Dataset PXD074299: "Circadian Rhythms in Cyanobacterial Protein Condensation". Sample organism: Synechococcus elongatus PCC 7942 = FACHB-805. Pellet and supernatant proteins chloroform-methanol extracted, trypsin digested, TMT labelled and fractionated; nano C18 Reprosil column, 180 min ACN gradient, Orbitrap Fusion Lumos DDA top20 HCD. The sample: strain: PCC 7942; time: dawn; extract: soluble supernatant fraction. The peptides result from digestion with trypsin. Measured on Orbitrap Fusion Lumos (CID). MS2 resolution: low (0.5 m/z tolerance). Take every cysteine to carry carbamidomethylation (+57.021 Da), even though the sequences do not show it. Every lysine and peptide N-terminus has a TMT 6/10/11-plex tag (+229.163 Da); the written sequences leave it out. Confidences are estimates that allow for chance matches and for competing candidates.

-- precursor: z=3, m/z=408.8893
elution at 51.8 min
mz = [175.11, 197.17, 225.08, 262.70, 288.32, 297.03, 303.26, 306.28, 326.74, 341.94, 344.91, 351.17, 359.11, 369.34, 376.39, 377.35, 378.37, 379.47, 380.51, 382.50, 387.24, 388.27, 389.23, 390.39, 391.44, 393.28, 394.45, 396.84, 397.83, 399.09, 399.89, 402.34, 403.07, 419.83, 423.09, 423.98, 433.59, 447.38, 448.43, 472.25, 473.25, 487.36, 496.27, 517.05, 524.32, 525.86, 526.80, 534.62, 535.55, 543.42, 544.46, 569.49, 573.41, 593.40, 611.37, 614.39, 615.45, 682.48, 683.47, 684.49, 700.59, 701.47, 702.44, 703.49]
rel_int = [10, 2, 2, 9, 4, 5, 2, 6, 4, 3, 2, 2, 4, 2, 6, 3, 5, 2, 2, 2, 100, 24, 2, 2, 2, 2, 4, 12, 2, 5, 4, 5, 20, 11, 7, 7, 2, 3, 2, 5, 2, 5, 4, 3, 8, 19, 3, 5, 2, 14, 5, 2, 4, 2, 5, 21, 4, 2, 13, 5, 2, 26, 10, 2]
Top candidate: ELAASHPDR
Confidence: 99%
Close rivals: none found
PTMs: only the fixed ones | Formula: C49[13C]4H86N15[15N]O17 | Matched intensity: 66% | Bonds covered: 6 of 8
Peak labels: y3 387.24 | b5 701.47 | y3 M+1 388.27 | b4 614.39 | parent-H2O^3 403.07 | b8^2 525.86 | b3 543.42 | b5-H2O 683.47 | b6^2 419.83 | b5 M+1 702.44 | y1 175.11 | y4^2 262.70 | y4 524.32 | b2 472.25 | b3 M+1 544.46 | y5 611.37 | b5-H2O M+1 684.49 | b4 M+1 615.45